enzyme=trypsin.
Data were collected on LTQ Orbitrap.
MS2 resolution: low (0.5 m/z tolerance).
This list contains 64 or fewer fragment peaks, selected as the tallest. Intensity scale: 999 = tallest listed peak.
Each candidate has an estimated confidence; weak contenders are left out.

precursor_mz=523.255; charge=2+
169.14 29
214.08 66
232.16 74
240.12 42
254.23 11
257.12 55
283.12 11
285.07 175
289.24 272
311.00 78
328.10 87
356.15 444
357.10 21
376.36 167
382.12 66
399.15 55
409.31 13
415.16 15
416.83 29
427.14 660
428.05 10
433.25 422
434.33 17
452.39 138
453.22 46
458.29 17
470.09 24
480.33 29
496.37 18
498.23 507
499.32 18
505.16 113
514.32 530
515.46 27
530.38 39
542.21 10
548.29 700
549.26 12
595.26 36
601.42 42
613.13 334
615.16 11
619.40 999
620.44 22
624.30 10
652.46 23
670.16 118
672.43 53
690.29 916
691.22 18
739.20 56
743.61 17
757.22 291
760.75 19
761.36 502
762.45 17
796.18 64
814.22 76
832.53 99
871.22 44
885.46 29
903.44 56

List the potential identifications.
AAAAAAADGSGGR (confidence 99%)

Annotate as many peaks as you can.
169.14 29 none
214.08 66 none
232.16 74 y2
240.12 42 none
254.23 11 none
257.12 55 a4
283.12 11 none
285.07 175 b4
289.24 272 y3
311.00 78 none
328.10 87 a5
356.15 444 b5
357.10 21 b5 iso1
376.36 167 y4
382.12 66 none
399.15 55 none
409.31 13 none
415.16 15 none
416.83 29 y10++
427.14 660 b6
428.05 10 b6 iso1
433.25 422 y5
434.33 17 y5 iso1
452.39 138 y11++
453.22 46 none
458.29 17 none
470.09 24 none
480.33 29 b7-H2O
496.37 18 none
498.23 507 b7
499.32 18 b7 iso1
505.16 113 none
514.32 530 precursor-H2O++
515.46 27 none
530.38 39 none
542.21 10 none
548.29 700 y6
549.26 12 y6 iso1
595.26 36 b8-H2O
601.42 42 none
613.13 334 b8
615.16 11 none
619.40 999 y7
620.44 22 y7 iso1
624.30 10 none
652.46 23 b9-H2O
670.16 118 b9
672.43 53 none
690.29 916 y8
691.22 18 y8 iso1
739.20 56 b10-H2O
743.61 17 none
757.22 291 b10
760.75 19 none
761.36 502 y9
762.45 17 y9 iso1
796.18 64 none
814.22 76 none
832.53 99 y10
871.22 44 b12
885.46 29 y11-H2O
903.44 56 y11